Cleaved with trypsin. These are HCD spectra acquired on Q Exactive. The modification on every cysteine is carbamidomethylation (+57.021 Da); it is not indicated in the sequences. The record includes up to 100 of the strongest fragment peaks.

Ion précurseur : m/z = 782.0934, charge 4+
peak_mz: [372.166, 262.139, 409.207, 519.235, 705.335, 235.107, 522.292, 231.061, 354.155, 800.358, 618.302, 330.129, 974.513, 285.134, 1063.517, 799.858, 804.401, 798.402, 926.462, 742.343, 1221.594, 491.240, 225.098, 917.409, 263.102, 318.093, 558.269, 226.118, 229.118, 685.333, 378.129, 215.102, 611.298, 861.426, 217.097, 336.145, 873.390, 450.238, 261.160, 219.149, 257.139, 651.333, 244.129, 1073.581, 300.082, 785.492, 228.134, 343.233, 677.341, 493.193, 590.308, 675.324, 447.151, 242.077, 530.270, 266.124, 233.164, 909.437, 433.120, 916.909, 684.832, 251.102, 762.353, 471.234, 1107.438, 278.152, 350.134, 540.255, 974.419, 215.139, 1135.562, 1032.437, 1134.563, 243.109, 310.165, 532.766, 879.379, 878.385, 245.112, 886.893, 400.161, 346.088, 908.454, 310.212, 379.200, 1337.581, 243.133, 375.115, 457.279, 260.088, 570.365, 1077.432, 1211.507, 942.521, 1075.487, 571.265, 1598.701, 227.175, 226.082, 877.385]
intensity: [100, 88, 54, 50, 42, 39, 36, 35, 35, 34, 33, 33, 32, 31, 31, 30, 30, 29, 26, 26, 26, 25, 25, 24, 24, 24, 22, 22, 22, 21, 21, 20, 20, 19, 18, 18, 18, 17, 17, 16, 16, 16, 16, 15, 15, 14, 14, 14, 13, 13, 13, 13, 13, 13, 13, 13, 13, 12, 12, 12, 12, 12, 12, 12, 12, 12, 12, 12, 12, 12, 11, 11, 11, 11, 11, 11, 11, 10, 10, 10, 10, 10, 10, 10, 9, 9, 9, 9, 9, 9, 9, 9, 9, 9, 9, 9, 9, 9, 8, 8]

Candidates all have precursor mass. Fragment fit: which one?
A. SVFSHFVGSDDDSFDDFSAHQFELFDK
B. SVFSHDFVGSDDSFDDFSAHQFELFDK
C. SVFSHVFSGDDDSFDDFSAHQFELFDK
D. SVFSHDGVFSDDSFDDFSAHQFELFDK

Option A: SVFSHFVGSDDDSFDDFSAHQFELFDK. Matches among the b and y ions: 21 for A, 18 for B, 19 for C and 18 for D.

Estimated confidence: 0.98
Peak annotations:
  372.166 internal FSH
  262.139 y2+
  409.207 y3+
  519.235 internal FSHF
  705.335 b6+
  522.292 y4+
  354.155 internal FSH-H2O
  800.358 y13++ 13C
  1063.517 y8+
  799.858 y13++
  804.401 b7+
  798.402 y6+
  926.462 y7+
  742.343 y12++
  1221.594 y10+
  917.409 y15++ 13C
  318.093 internal SDD
  558.269 b5+
  378.129 internal FDD
  611.298 y10++
  861.426 b8+
  873.390 y14++
  651.333 y5+
  244.129 y2-H2O+
  300.082 internal SDD-H2O
  677.341 a6+
  242.077 internal GSD-H2O
  530.270 a5+
  909.437 y7-NH3+
  433.120 internal SDDD
  916.909 y15++
  684.832 y11++
  471.234 internal VFSH
  350.134 internal DSF
  540.255 b5-H2O+
  974.419 y16++
  1135.562 y9+ 13C
  1134.563 y9+
  245.112 y2-NH3+
  346.088 internal DDD
  908.454 y7-H2O+
  375.115 internal GSDD
  260.088 internal GSD
  1598.701 y13+